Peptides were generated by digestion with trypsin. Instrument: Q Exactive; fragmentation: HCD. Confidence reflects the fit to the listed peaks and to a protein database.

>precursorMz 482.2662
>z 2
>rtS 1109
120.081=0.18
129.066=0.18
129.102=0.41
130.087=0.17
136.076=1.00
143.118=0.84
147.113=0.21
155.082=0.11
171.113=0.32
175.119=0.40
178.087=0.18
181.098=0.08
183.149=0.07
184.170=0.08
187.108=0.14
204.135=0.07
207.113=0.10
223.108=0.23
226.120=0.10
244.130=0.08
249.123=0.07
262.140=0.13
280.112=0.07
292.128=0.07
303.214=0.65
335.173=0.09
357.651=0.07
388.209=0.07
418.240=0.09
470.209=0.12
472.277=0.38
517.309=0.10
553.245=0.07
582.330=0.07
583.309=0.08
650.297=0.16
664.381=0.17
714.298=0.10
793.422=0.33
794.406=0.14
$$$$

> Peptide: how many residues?
Residues: 8.

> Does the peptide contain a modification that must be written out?
No reportable modification.

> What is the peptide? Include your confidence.
AVEFVDKR
Confidence: high

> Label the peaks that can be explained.
m/z 175.119: y1
m/z 303.214: y2
m/z 418.240: y3
m/z 517.309: y4
m/z 664.381: y5
m/z 793.422: y6
m/z 171.113: b2
m/z 388.209: y6-H2O²⁺
m/z 143.118: a2
m/z 120.081: immonium F

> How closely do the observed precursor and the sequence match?
Referenced to the computed m/z of 482.2665, the error is -0.7 ppm.

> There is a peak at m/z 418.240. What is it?
m/z 418.240 is due to y3, that is, the last 3 residues (DKR), charge 1+.